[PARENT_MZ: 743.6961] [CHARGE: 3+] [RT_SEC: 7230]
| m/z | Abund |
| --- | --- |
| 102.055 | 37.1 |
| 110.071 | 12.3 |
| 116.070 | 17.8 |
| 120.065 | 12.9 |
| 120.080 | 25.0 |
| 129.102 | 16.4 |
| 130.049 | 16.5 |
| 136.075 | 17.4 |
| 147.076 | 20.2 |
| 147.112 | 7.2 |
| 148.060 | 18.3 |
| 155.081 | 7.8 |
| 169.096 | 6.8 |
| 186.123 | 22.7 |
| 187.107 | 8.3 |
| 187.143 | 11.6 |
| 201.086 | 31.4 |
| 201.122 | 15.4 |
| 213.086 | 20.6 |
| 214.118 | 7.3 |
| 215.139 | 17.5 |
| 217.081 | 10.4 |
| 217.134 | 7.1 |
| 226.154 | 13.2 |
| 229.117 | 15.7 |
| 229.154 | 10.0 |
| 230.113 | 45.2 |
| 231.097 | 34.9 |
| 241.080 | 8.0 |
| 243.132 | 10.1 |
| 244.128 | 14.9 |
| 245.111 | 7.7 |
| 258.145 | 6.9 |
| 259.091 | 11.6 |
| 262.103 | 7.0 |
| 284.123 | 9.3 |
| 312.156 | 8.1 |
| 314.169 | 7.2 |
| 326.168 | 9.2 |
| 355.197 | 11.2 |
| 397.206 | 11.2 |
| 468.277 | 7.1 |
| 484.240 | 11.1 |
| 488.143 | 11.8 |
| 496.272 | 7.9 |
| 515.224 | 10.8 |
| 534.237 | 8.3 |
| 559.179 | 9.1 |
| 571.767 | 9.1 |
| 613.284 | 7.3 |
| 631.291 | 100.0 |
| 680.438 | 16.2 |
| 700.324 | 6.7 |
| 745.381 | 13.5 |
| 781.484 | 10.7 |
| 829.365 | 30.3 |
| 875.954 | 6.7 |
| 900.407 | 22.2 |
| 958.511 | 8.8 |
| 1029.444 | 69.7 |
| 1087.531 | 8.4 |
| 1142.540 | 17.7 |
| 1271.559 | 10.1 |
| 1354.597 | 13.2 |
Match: N(deam)RLEDAEAELETLLPKEEE [95%]
Modifications: deamidation on N1; Intensity explained: 43%; Cleavages seen: 9 of 18; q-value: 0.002; Protein: Uncharacterized protein (GXM18_17650, A0ABX6JER7); Position in protein: 74-92; Taxon: Blautia producta; Order not shown by the fragments: N1-A6, T12-L14, K16-E18
Peak assignments: 102.06 = imm. E, 130.05 = y1-H2O, 148.06 = y1, 259.09 = y2-H2O, 314.17 = internal AEL, 355.20 = internal PKE, 468.28 = internal LPKE, 484.24 = internal PKEE, 515.22 = b9^2, 534.24 = y4, 571.77 = b10^2, 613.28 = y5-H2O, 631.29 = y5, 700.32 = b6, 829.37 = b7, 900.41 = b8, 958.51 = y8, 1029.44 = b9, 1087.53 = y9, 1142.54 = b10, 1271.56 = b11, 1354.60 = b12-H2O

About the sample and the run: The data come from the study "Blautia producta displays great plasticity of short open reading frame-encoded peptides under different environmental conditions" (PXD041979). Material from Blautia producta ATCC 27340 = DSM 2950 was analysed. Recorded for this sample: strain: DSM 2950; genome: CP039126; material: cells; time: exponential phase; medium: YCFA; extract: low-molecular-weight fraction, basic depletion (ACN/TEAB). Protease: trypsin. Fragmentation technique: HCD.